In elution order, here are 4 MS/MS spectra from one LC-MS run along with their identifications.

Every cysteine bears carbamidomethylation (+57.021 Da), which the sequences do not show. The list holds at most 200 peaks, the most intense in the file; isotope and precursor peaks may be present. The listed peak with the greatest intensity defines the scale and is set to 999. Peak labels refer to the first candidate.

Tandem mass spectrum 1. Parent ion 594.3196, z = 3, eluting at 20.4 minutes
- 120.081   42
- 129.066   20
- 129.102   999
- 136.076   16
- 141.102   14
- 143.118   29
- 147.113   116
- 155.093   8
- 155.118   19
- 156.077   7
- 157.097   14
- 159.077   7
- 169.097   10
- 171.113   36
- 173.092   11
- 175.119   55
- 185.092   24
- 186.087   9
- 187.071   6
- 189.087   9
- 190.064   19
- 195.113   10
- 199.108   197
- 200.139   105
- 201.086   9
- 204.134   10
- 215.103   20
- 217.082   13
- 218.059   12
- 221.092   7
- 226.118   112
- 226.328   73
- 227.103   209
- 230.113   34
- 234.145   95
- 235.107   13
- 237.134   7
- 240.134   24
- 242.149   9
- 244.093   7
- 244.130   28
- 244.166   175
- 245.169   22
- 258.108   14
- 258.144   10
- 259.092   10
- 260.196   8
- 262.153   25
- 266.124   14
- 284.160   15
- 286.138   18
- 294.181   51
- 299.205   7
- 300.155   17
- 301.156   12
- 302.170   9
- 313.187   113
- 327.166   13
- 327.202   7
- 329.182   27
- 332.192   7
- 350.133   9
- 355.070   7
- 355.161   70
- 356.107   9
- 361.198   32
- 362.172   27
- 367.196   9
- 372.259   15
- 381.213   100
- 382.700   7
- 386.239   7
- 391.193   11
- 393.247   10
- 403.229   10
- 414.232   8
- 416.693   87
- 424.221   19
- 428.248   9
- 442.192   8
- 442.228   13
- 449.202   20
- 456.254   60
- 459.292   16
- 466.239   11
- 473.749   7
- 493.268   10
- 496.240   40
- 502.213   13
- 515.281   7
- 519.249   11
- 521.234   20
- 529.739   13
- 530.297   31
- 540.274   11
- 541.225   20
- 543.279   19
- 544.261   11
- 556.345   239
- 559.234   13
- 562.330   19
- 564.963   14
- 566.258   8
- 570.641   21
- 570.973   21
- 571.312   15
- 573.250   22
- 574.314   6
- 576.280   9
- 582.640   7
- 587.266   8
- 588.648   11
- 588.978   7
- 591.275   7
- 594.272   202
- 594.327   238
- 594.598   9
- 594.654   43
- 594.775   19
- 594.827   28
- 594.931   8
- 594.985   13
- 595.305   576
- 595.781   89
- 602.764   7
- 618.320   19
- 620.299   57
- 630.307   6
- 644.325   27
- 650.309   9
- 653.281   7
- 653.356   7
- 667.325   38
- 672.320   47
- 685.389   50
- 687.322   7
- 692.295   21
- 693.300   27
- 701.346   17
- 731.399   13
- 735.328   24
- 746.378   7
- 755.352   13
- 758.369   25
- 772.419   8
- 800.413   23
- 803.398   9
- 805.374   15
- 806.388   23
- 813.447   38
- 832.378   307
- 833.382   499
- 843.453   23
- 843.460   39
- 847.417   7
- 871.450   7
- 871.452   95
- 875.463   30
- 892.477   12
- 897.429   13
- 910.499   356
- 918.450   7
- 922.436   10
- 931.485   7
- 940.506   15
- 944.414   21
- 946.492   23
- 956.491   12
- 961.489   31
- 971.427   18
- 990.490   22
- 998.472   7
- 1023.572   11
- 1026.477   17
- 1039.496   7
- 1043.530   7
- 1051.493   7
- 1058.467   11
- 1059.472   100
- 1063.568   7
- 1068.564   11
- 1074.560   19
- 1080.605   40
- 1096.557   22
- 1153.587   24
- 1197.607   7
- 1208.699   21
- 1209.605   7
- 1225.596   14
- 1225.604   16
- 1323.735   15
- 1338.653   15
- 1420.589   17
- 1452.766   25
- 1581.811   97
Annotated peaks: 147.113 [y1] | 244.166 [y2] | 372.259 [y3] | 459.292 [y4] | 556.345 [y5] | 685.389 [y6] | 813.447 [y7] | 910.499 [y8] | 1080.605 [y10] | 1208.699 [y11] | 1323.735 [y12] | 1452.766 [y13] | 1581.811 [y14] | 570.641 [y15(3+)] | 200.139 [b2] | 329.182 [b3] | 573.250 [b5] | 701.346 [b6] | 758.369 [b7] | 871.452 [b8] | 1096.557 [b10] | 1225.604 [b11] | 129.102 [y1-18] | 1063.568 [y10-17] | 653.356 [y12-18(2+)] | 540.274 [b10-17(2+)] | 843.460 [a8] | 1068.564 [a10] | 1197.607 [a11] | 588.648 [p-17(3+)] | 299.205 [internal KGL] | 313.187 [internal PSK] | 414.232 [internal DKGL] | 442.192 [internal QEPS] | 442.228 [internal EPSK] | 502.213 [internal KEED] | 245.169 [y2 M+1] | 570.973 [y15(3+) M+1] | 571.312 [y15(3+) M+2] | 588.978 [p-17(3+) M+1]
Candidate peptides:
* AKEEDKGLPQEPSKPK [0.99]
Calculated mass: 1779.9367 Da | Matched intensity: 35% | Cleavages seen: 15 of 15 | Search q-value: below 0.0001
Another precursor seems to contribute: GAPEPDTQESR (2+), giving 129.066 [b2] | 175.119 [y1] | 226.118 [b3] | 262.153 [y2] | 355.161 [b4] | 391.193 [y3] | 519.249 [y4] | 620.299 [y5] | 735.328 [y6] | 832.378 [y7]

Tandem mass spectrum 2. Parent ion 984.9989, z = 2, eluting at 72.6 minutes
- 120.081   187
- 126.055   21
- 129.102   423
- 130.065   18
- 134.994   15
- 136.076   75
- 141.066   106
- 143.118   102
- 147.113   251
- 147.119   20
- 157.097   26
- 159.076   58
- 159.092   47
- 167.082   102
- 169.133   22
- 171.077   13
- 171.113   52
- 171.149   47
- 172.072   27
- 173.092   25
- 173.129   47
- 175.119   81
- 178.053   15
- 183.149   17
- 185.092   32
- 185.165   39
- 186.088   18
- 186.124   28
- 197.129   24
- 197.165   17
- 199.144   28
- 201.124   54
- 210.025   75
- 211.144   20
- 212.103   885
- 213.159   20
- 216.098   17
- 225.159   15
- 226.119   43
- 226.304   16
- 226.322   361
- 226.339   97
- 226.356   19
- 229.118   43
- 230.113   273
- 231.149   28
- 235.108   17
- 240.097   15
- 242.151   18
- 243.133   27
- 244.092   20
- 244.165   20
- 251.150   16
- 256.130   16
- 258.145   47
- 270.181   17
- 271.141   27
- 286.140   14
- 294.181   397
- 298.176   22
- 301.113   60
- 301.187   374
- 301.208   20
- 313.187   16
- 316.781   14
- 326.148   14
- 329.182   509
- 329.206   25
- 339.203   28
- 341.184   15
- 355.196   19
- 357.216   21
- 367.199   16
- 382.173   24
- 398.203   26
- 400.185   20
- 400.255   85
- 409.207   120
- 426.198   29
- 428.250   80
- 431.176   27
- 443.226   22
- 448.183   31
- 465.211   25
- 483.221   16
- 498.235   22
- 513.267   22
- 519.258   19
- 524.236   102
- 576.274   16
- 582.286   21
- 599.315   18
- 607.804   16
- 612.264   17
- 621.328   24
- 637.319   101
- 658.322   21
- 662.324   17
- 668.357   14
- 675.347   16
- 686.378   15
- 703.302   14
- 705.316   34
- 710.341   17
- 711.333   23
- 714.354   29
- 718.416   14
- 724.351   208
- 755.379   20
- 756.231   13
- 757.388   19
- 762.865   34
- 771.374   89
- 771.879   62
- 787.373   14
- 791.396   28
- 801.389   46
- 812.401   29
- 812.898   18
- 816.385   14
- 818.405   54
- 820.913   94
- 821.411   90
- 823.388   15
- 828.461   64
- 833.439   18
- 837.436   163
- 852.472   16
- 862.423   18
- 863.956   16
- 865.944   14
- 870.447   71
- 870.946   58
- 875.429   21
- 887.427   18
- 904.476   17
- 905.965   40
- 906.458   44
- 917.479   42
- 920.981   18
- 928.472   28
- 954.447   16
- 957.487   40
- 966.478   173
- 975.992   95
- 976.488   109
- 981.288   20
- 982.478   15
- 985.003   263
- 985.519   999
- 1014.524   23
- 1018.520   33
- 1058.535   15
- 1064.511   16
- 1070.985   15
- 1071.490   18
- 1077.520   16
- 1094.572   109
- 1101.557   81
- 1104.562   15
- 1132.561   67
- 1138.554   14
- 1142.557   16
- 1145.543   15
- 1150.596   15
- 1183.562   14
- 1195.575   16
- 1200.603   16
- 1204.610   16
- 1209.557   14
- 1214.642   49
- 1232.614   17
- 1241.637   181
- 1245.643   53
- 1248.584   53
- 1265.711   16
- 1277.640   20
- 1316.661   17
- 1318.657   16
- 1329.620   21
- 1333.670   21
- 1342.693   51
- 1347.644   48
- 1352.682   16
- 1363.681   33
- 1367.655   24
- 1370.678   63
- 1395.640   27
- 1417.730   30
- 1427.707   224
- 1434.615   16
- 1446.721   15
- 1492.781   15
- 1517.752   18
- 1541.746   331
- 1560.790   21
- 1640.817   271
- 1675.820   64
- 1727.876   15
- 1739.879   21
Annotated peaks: 147.113 [y1] | 294.181 [y2] | 409.207 [y3] | 524.236 [y4] | 637.319 [y5] | 724.351 [y6] | 837.436 [y7] | 966.478 [y8] | 1094.572 [y9] | 1241.637 [y10] | 621.328 [y10(2+)] | 1370.678 [y11] | 1427.707 [y12] | 714.354 [y12(2+)] | 1541.746 [y13] | 771.374 [y13(2+)] | 1640.817 [y14] | 820.913 [y14(2+)] | 1739.879 [y15] | 870.447 [y15(2+)] | 905.965 [y16(2+)] | 159.076 [b2] | 230.113 [b3] | 329.182 [b4] | 428.250 [b5] | 599.315 [b7] | 875.429 [b9] | 1132.561 [b11] | 1245.643 [b12] | 1560.790 [b15] | 1675.820 [b16] | 129.102 [y1-18] | 1352.682 [y11-18] | 762.865 [y13-17(2+)] | 812.401 [y14-17(2+)] | 141.066 [b2-18] | 212.103 [b3-18] | 582.286 [b7-17] | 710.341 [b8-18] | 711.333 [b8-17] | 301.187 [a4] | 400.255 [a5] | 1104.562 [a11] | 975.992 [p-18(2+)] | 985.003 [p(2+)] | 143.118 [internal AV-28] | 171.113 [internal AV] | 171.149 [internal VV-28] | 172.072 [internal NG] | 173.092 [internal TA] | 173.129 [internal LS-28] | 199.144 [internal VV] | 201.124 [internal LS] | 229.118 [internal LD] | 243.133 [internal EL] | 258.145 [internal KE] | 270.181 [internal AVV] | 271.141 [internal VNG] | 301.113 [internal NGE] | 313.187 [internal VVN] | 400.185 [internal VNGE] | 431.176 [internal SLDD] | 448.183 [internal NGEF] | 120.081 [imm F] | 771.879 [y13(2+) M+1] | 812.898 [y14-17(2+) M+1] | 821.411 [y14(2+) M+1] | 870.946 [y15(2+) M+1] | 976.488 [p-18(2+) M+1]
Candidate peptides:
* GTAVVNGEFKELSLDDFK [0.99]
Calculated mass: 1967.9840 Da | Matched intensity: 63% | Cleavages seen: 16 of 17 | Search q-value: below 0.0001

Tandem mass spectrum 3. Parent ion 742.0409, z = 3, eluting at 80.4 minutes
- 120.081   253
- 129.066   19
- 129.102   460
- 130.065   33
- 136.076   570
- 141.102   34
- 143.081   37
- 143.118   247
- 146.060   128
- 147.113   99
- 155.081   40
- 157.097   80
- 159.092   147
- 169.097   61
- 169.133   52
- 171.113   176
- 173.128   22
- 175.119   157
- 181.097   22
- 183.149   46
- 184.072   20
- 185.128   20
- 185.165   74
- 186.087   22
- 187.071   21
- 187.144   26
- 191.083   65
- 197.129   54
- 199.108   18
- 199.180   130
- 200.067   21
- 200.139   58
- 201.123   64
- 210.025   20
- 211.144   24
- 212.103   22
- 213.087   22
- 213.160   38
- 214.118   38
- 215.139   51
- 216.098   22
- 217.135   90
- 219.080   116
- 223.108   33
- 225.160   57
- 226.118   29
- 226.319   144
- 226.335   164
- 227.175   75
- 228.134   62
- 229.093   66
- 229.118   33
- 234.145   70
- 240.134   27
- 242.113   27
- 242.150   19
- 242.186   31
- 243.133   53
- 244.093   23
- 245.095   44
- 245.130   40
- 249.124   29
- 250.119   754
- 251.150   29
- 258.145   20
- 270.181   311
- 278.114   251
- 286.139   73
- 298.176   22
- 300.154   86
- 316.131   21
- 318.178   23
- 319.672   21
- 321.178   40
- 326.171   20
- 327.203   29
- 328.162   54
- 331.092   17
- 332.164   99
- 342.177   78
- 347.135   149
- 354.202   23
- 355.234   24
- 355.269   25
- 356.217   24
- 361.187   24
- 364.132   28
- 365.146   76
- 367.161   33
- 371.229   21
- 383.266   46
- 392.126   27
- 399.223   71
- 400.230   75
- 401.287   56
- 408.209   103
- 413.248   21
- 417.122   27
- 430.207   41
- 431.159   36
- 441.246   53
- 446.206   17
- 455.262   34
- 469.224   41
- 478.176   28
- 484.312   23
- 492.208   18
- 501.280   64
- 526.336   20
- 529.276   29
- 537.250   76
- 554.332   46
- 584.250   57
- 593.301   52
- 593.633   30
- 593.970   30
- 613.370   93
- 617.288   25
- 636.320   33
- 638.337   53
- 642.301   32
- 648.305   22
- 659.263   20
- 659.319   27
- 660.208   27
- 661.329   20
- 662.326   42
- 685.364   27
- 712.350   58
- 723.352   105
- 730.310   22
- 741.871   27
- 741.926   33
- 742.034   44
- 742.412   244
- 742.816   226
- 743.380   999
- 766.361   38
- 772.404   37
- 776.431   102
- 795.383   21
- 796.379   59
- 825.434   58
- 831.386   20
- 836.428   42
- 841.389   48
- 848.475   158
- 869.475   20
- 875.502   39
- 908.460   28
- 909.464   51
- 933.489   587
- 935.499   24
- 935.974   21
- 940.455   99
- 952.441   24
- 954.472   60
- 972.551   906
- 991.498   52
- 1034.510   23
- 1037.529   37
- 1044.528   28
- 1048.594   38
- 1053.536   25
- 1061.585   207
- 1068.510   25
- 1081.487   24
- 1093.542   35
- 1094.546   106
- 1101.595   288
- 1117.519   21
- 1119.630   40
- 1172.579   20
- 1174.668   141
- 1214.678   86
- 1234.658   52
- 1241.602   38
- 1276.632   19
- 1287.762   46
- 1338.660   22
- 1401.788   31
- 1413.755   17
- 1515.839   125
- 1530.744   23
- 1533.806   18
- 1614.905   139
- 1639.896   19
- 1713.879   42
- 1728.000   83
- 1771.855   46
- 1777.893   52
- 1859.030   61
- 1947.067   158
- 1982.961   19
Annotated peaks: 175.119 [y1] | 400.230 [y3] | 501.280 [y4] | 638.337 [y5] | 319.672 [y5(2+)] | 848.475 [y7] | 935.499 [y8] | 1048.594 [y9] | 1119.630 [y10] | 1234.658 [y11] | 1533.806 [y14] | 1777.893 [y16] | 171.113 [b2] | 300.154 [b3] | 954.472 [y17-17(2+)] | 143.118 [a2] | 120.081 [imm F]
Candidate peptides:
* GIEFPM[+15.9949]ADLDALSPIHTPQR [0.99]
Calculated mass: 2223.0994 Da | Matched intensity: 10% | Cleavages seen: 13 of 19 | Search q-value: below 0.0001
Another precursor seems to contribute: NYSMIVNNLLKPISVESSSK (3+), giving 147.113 [y1] | 234.145 [y2] | 278.114 [b2] | 321.178 [y3] | 365.146 [b3] | 408.209 [y4] | 537.250 [y5] | 636.320 [y6] | 723.352 [y7] | 933.489 [y9] | 1061.585 [y10] | 1174.668 [y11] | 1287.762 [y12] | 1401.788 [y13] | 1515.839 [y14] | 1614.905 [y15] | 1728.000 [y16] | 1859.030 [y17]

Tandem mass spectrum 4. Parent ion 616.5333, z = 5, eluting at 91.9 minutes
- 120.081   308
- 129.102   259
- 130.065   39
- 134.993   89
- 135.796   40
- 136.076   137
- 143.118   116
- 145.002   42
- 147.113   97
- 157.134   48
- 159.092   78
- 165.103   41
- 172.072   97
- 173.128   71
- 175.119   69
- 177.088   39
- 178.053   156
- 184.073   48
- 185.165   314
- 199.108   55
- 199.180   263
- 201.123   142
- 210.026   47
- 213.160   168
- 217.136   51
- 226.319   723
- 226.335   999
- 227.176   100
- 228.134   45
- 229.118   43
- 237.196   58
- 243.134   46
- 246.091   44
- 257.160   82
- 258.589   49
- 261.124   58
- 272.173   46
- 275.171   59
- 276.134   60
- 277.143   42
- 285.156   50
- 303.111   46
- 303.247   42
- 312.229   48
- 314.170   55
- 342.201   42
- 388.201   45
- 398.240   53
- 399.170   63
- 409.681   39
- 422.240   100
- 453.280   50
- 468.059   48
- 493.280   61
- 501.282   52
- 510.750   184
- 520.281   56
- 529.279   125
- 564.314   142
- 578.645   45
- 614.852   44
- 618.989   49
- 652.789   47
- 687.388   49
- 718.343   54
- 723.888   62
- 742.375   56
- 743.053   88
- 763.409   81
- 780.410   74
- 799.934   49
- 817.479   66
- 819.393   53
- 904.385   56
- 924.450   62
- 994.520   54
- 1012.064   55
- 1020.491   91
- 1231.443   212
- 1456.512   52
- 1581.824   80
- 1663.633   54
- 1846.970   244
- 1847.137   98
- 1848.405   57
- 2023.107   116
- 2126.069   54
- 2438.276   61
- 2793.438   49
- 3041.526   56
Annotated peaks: 147.113 [y1] | 275.171 [y2] | 422.240 [y3] | 493.280 [y4] | 564.314 [y5] | 763.409 [y7] | 1020.491 [y9] | 510.750 [y9(2+)] | 2126.069 [y19] | 742.375 [y20(3+)] | 227.176 [b2] | 398.240 [b4] | 529.279 [b5] | 129.102 [y1-18] | 257.160 [y2-18] | 199.180 [a2] | 501.282 [a5] | 285.156 [internal LGN] | 303.111 [internal GNM] | 312.229 [internal VIV] | 120.081 [imm F]
Candidate peptides:
* LLGNMIVIVLGHHLGKEFSPCAQAAFQK [0.90]
Calculated mass: 3077.6307 Da | Matched intensity: 26% | Cleavages seen: 12 of 27 | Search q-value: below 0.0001

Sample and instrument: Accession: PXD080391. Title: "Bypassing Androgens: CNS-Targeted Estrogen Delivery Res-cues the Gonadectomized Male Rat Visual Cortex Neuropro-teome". Organism: Rattus norvegicus. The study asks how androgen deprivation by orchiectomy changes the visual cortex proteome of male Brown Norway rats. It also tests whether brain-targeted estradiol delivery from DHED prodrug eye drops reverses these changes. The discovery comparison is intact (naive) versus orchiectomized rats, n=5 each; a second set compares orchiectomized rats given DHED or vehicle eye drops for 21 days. Conditions of this sample: strain: Brown Norway; material: visual cortex; treatment: orchiectomy. Proteins were cut into peptides with trypsin. Instrument of acquisition: Orbitrap Exploris 480.